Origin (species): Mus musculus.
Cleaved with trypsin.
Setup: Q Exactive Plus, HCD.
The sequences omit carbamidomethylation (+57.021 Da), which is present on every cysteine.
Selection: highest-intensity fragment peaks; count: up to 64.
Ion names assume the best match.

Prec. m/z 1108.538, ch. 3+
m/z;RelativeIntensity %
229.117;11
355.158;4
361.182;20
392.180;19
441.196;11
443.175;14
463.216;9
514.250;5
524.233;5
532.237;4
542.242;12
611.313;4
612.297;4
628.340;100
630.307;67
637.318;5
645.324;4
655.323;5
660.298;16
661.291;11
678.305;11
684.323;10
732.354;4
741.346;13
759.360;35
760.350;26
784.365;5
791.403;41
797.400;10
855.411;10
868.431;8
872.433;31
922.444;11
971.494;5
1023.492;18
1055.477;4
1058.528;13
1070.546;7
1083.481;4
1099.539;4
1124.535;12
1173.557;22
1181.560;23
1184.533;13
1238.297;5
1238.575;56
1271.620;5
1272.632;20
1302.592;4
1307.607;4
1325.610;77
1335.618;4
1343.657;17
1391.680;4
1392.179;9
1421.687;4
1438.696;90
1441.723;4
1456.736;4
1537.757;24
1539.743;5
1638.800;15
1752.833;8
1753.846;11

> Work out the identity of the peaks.
355.16 (int PEQ) | 441.20 (int PDEV) | 443.18 (b4) | 514.25 (a5) | 524.23 (b5-18) | 542.24 (b5) | 612.30 (y5-18) | 630.31 (y5) | 637.32 (b6-18) | 655.32 (b6) | 732.35 (b14-17^2) | 741.35 (y6-18) | 759.36 (y6) | 784.37 (b7) | 855.41 (b8) | 872.43 (y7) | 922.44 (y16^2) | 971.49 (y8) | 1055.48 (b10) | 1058.53 (y9) | 1070.55 (y19^2) | 1124.54 (b21-18^2) | 1173.56 (y10) | 1184.53 (b11) | 1272.63 (y11) | 1343.66 (y12) | 1391.68 (y25^2) | 1392.18 (y25^2 isotope) | 1456.74 (y13)

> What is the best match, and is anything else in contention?
TPDEVLEAEAEPKAEEELAVDSVLEPEQEK (almost certain, 99%)

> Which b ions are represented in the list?
b4, b5, b6, b7, b8, b10 and b11.

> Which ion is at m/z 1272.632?
mz=1272.632; ion=y11; description=the last 11 residues (VDSVLEPEQEK), charge 1+

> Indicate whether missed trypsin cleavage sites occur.
The count is 1, after K13.

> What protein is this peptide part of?
Eukaryotic translation initiation factor 4 gamma 3 (Eif4g3, Q80XI3), residues 513 to 542.